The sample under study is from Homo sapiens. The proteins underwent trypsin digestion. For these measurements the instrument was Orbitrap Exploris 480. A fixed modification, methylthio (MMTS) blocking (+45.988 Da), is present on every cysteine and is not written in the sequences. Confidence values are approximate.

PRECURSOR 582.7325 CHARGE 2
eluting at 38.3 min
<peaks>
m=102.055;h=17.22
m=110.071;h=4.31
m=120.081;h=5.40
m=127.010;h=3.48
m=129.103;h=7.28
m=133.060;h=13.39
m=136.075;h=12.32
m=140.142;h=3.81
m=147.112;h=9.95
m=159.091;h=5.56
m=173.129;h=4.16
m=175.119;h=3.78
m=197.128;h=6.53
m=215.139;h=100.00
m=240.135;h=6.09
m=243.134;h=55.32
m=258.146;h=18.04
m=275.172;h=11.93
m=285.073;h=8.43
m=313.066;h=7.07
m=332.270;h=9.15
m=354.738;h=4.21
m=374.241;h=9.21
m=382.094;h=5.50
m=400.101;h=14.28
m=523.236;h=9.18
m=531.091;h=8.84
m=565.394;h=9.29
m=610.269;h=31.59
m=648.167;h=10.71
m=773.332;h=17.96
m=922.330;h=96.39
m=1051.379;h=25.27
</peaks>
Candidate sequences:
1) LECYSCVQK, probability 99%
PTMs: only the fixed ones | Theoretical neutral mass: 1163.4483 Da | Matched intensity: 81% | Cleavages seen: 8 of 8 | Protein match: Ly6/PLAUR domain-containing protein 3 (LYPD3, O95274) | Termini: one end was not made by the enzyme | Order not shown by the fragments: none
Fragment matches: 102.06 -> imm. E, 129.10 -> y1-H2O, 136.08 -> imm. Y, 147.11 -> y1, 215.14 -> a2, 243.13 -> b2, 258.15 -> y2-NH3, 275.17 -> y2, 285.07 -> int. CY-CO, 313.07 -> int. CY, 374.24 -> y3, 400.10 -> int. CYS, 523.24 -> y4, 610.27 -> y5, 773.33 -> y6, 922.33 -> y7, 1051.38 -> y8